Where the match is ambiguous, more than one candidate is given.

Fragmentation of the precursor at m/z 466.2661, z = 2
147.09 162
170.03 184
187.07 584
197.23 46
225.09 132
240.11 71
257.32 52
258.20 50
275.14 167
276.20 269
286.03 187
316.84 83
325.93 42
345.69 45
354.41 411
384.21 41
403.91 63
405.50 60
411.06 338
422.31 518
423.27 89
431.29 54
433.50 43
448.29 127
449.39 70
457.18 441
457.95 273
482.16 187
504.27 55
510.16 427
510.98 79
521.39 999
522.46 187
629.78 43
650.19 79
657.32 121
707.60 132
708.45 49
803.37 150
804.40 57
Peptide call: (pyro)-QLGEVFKK (very high)
PTMs: cyclisation to pyroglutamate on the N-terminus
Molecular formula: C44H70N10O12
Calculated mass: 930.5175 Da
Explained intensity: 69%
Backbone bonds with an ion: 6 of 7
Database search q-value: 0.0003
Precursor neutral mass: 930.518 Da
Order not fixed by the main ion series: Q1-L2
Matched peaks:
mz,ion
147.09,y1+
197.23,a2+
225.09,b2+
275.14,y2+
316.84,y5-H2O++
325.93,y5++
354.41,y6++
411.06,b4+
422.31,y3+
423.27,y3+ M+1
457.18,parent-H2O++
482.16,a5+
504.27,y4-NH3+
510.16,b5+
510.98,b5+ M+1
521.39,y4+
522.46,y4+ M+1
650.19,y5+
657.32,b6+
707.60,y6+
708.45,y6+ M+1
803.37,y7-NH3+
804.40,y7-NH3+ M+1

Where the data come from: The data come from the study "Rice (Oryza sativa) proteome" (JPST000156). Material from Oryza sativa was analysed. The sample: material: undifferentiated cultured cells; extract: tryptic digest. Peptides were generated by digestion with trypsin. Instrument of acquisition: LTQ Orbitrap. MS2 resolution: low (0.5 m/z tolerance).